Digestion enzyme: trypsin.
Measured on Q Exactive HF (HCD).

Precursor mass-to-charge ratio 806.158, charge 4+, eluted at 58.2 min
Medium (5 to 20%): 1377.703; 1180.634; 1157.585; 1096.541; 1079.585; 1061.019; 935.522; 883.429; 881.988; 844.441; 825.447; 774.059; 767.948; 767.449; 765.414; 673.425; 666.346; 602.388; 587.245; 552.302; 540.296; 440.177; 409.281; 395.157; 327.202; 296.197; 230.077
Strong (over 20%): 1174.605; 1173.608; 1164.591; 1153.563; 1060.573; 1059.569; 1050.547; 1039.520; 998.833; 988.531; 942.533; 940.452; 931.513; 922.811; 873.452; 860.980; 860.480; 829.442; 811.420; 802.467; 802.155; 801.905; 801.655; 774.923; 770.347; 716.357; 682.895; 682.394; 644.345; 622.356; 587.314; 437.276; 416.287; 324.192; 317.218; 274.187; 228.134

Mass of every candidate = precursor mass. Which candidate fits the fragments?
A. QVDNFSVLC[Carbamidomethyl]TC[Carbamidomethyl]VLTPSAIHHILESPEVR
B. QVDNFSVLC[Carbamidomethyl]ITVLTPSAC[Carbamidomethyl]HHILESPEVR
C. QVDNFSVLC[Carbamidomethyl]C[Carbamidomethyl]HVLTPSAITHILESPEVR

C. The b and y ions that match come to 13 for A, 13 for B and 16 for C.

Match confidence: very strong
What each peak is: y2 = 274.187; y5 = 587.314; y6 = 716.357; y7 = 829.442; y8 = 942.533; y9 = 1079.585; y9^2 = 540.296; y10 = 1180.634; y14^2 = 774.923; y15^2 = 825.447; y16^2 = 881.988; y21^3 = 811.420; y22^3 = 844.441; y23^3 = 873.452; y26^3 = 998.833; b2 = 228.134; b4-17 = 440.177; b5-17 = 587.245; precursor-18^4 = 801.655; precursor-17^4 = 801.905; precursor-17^4 M+1 = 802.155